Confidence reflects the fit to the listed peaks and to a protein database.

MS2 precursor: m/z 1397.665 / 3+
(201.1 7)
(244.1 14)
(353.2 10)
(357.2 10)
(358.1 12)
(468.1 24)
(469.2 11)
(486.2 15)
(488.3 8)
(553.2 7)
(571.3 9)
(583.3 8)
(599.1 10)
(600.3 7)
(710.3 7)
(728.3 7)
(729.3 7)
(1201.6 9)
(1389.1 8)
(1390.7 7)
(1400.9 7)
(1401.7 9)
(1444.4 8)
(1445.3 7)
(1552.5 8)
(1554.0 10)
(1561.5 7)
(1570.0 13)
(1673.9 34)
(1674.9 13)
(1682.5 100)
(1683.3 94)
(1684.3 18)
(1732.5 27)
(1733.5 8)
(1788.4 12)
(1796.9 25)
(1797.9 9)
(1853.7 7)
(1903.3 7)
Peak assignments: 488.3 y(4) | 1570.0 y(27) 2+ | 1682.5 y(29) 2+ | 1732.5 y(30) 2+ | 1796.9 y(31) 2+ | 1853.7 y(32) 2+ | 486.2 b(4) | 599.1 b(5) | 728.3 b(6) | 1390.7 b(12) | 1673.9 y(29)-H2O 2+ | 353.2 b(3)-H2O | 468.1 b(4)-H2O | 710.3 b(6)-H2O
Shortlist:
1) ELQDIEVPESYSGELECIVSPENIEGKWYHNDVELK [good]
Modifications: none | Backbone bonds with an ion: 7 of 35 | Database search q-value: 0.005 | Species: Homo sapiens | Order taken from the database: E1-D4, P8-E9, S10-S12, G13-D32, V33-K36

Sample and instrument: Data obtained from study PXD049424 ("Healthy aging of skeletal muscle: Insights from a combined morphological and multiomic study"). Source species: Homo sapiens. The sample: material: skeletal muscle biopsy; clinical group: healthy (no neuromuscular disorder); extract: whole tissue protein lysate, tryptic digest. Proteins were digested with trypsin. Acquired on Orbitrap Fusion Lumos with HCD. Fragment masses are of low resolution, good to about 0.5 m/z.